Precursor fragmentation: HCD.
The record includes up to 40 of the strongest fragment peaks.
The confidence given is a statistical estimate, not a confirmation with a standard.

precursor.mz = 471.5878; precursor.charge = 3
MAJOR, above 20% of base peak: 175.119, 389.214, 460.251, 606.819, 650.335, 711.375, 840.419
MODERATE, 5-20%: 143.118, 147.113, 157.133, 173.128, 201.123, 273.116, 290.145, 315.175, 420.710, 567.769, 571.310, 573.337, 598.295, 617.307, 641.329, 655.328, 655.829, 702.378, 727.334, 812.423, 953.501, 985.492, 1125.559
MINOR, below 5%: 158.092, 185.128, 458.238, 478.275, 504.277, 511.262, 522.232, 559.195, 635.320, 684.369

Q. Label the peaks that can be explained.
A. int IA-CO (157.133); y1-NH3 (158.092); a2 (173.128); y1 (175.119); int IA (185.128); b2 (201.123); y2-NH3 (273.116); y2 (290.145); int SAR (315.175); y3 (389.214); b8 2+ (420.710); y4 (460.251); y5 (573.337); y11 2+ (606.819); y12-H2O 2+ (641.329); y12 2+ (650.335); y6-H2O (684.369); y6 (702.378); b7 (711.375); a8 (812.423); b8 (840.419); b9 (953.501); y9 (985.492)

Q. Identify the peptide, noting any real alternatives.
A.
  LSARPADEIAVDR: 0.99

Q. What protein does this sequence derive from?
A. Fascin (FSCN1, Q16658), residues 155 to 167.